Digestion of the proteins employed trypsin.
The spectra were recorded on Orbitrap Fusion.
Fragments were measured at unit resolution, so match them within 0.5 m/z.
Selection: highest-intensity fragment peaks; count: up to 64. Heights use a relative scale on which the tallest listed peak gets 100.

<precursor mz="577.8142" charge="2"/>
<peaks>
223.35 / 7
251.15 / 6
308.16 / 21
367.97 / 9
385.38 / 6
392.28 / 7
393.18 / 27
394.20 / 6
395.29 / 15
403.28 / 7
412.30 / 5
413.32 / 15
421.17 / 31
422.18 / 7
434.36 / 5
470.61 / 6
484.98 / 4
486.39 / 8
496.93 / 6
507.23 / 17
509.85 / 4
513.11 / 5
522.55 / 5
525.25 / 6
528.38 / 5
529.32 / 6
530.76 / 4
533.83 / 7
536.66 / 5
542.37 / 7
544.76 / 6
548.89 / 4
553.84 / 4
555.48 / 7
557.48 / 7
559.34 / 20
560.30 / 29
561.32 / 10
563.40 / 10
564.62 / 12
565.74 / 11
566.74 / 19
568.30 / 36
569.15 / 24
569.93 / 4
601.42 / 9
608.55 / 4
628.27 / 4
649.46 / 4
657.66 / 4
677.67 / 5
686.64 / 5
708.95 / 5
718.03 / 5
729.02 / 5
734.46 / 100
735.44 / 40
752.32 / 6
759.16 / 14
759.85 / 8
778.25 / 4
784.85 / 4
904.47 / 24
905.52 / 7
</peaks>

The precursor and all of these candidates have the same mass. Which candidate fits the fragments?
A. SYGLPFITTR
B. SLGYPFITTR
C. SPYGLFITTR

Option: A; peptide: SYGLPFITTR. Matched b and y ion counts: 8 for A, 5 for B and 2 for C.

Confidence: 0.98
Peak labels:
| m/z | ion |
|---|---|
| 251.15 | b2 |
| 308.16 | b3 |
| 367.97 | y6^2+ |
| 393.18 | a4 |
| 403.28 | b4-H2O |
| 421.17 | b4 |
| 422.18 | b4 M+1 |
| 734.46 | y6 |
| 735.44 | y6 M+1 |
| 904.47 | y8 |
| 905.52 | y8 M+1 |